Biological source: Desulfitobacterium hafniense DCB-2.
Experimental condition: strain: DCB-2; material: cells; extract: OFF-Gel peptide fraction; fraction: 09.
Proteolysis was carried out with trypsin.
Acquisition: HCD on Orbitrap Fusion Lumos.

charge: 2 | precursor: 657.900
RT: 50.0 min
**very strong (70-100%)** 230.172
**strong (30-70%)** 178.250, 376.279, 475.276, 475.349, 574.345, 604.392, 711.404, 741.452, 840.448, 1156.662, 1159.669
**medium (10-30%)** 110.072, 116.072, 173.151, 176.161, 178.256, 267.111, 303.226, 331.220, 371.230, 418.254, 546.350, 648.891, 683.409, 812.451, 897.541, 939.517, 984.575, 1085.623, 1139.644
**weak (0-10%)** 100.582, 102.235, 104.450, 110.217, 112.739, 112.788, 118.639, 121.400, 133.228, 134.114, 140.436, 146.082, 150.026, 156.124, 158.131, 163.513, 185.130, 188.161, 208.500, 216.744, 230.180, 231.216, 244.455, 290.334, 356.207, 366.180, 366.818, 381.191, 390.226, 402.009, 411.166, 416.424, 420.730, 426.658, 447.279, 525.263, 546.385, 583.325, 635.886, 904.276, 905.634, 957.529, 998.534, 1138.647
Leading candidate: [+229.1629]-TSGVHEVK[+229.1629], probability 99%
Theoretical neutral mass: 1313.7709 Da
Share of listed intensity explained: 61%
Backbone bonds with an ion: 7 of 7
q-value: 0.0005
From protein: Putative sigma54 specific transcriptional regulator (Dhaf_1966, B8FR91)
Observed mass: 1313.785 Da
Order not fixed by the main ion series: none
Labelled peaks:
- y1, 376.279
- y2, 475.349
- y3, 604.392
- y4, 741.452
- y4 2+, 371.230
- y6, 897.541
- y7, 984.575
- b1, 331.220
- b2, 418.254
- b3, 475.276
- b4, 574.345
- b5, 711.404
- b5 2+, 356.207
- b6, 840.448
- b6 2+, 420.730
- b7, 939.517
- a1, 303.226
- a3, 447.279
- a4, 546.350
- a5, 683.409
- a6, 812.451
- precursor-H2O 2+, 648.891
- int. HE, 267.111
- int. VHE, 366.180
- int. SGVH, 381.191
- Imm-H, 110.072
- intact tag, 230.172